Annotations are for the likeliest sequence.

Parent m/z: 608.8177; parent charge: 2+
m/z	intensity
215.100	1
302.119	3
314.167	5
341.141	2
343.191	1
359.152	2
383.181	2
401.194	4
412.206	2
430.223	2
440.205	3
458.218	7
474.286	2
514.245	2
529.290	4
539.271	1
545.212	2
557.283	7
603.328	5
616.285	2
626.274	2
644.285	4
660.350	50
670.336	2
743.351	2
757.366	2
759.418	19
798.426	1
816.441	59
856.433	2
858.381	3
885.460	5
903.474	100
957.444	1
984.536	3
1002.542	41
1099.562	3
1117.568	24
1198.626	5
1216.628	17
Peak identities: 215.100 b2; 314.167 b3; 359.152 int DVSG; 401.194 b4; 430.223 a5; 440.205 b5-H2O; 458.218 b5; 474.286 y4; 529.290 a6; 539.271 b6-H2O; 557.283 b6; 603.328 y5; 660.350 y6; 743.351 b8; 759.418 y7; 798.426 y8-H2O; 816.441 y8; 858.381 b9; 885.460 y9-H2O; 903.474 y9; 957.444 b10; 984.536 y10-H2O; 1002.542 y10; 1099.562 y11-H2O; 1117.568 y11; 1216.628 p
Ranked matches:
1) VDVSGVGEDVLK (prob. 99%)
Modifications: none
Molecular formula: C52H89N13O20
Cleavages seen: 10 of 11
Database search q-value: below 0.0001
Taxon: Periconia digitata
Neutral mass: 1215.621 Da
Order taken from the database: L11-K12

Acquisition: The sample originates from Periconia digitata. Sample details: strain: Y3 (CNCM I-4278); material: mycelium. For digestion, trypsin was used. The measurements were made on timsTOF Pro.